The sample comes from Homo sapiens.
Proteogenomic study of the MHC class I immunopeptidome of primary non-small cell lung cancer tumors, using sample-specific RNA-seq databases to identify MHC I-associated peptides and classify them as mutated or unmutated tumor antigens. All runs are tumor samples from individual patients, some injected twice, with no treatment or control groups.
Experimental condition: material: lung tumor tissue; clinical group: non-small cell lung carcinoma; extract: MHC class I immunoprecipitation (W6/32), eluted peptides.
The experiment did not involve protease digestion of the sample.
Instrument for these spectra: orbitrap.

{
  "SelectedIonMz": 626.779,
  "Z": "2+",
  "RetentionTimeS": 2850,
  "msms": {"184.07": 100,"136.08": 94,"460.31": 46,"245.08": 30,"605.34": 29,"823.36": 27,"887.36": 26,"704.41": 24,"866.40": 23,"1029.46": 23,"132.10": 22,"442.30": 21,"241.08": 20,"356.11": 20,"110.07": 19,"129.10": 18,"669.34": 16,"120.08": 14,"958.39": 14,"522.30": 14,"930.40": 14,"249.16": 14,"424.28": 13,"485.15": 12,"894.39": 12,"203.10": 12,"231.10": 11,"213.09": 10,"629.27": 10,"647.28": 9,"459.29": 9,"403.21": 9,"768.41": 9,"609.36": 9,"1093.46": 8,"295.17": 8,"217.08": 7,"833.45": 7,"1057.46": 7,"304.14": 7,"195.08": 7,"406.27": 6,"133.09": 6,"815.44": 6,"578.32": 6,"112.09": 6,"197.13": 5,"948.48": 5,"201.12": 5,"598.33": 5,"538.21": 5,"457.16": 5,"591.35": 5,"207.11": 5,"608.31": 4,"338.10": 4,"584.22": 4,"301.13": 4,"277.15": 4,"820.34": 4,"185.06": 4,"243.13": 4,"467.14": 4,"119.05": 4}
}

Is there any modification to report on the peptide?
Yes, record cyclisation to pyroglutamate on the N-terminus and oxidation on M6.

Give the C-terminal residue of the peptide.
Leucine or isoleucine [L/I].

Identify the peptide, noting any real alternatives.
(pyro)-QEDEVM(ox)RAYL (99%)

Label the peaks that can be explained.
R-NH3 immonium (112.09), y1 (132.10), Y immonium (136.08), a2 (213.09), b2 (241.08), y2-H2O (277.15), y2 (295.17), b3-H2O (338.10), b3 (356.11), VM(ox)R internal (403.21), a4 (457.16), b4-H2O (467.14), b4 (485.15), y4 (522.30), b5 (584.22), y5-CH4SO (605.34), y5 (669.34), y6-CH4SO (704.41), y6 (768.41), b7-CH4SO (823.36), y7-CH4SO (833.45), b7 (887.36), b8-CH4SO (894.39), a8 (930.40), y8-CH4SO (948.48), b8 (958.39), b9-CH4SO (1057.46)

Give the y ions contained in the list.
y1, y2, y4, y5 and y6.

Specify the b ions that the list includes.
b2, b3, b4, b5, b7 and b8.

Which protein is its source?
Actin-related protein 2/3 complex subunit 3 (ARPC3, O15145), residues 124 to 133.

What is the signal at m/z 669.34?
The ion y5 gives the peak at m/z 669.34; it corresponds to the last 5 residues (MRAYL), charge 1+.